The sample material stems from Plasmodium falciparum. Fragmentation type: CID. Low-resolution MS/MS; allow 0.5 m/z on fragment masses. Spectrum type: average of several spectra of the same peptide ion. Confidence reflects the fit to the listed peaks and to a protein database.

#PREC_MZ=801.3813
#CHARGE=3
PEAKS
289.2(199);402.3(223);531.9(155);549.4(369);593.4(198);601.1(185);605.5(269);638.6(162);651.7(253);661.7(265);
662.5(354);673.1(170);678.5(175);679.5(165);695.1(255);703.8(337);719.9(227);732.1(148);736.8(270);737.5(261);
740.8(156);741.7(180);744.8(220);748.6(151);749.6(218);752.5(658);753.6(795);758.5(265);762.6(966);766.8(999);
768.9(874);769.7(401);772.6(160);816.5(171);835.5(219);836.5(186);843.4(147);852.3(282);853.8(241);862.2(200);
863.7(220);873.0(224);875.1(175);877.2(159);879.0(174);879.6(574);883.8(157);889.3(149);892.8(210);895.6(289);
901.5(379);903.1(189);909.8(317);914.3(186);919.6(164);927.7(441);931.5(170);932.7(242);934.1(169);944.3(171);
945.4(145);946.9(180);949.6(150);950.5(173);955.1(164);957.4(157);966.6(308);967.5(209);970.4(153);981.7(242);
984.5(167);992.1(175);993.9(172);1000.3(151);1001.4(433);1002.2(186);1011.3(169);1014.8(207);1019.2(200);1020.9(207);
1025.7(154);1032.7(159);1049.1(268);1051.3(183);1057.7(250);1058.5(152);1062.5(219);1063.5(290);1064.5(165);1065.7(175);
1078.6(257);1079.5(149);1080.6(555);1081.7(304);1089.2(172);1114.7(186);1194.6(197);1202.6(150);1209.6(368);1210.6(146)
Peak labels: 762.6 is b13(2+), 753.6 is b13-H2O(2+), 879.6 is y7, 1080.6 is y9, 927.7 is b16(2+), 1001.4 is b17(2+), 549.4 is y4, 1209.6 is b10, 966.6 is y8, 1081.7 is y9+i, 605.5 is b10(2+), 1078.6 is b9, 1057.7 is b18(2+), 402.3 is y3, 835.5 is b7, 967.5 is y8+i, 289.2 is y2, 593.4 is b5, 1114.7 is b19(2+), 678.5 is y5, 931.5 is b8-H2O, 1079.5 is b9+i, 1210.6 is b10+i
Interpretation: KYTAEEINEMINSSNEFINR
Assignment confidence: very high, 99%
Close rivals: -
Formula: C102H160N28O37S; Intensity explained: 31%; Bonds covered: 12 of 19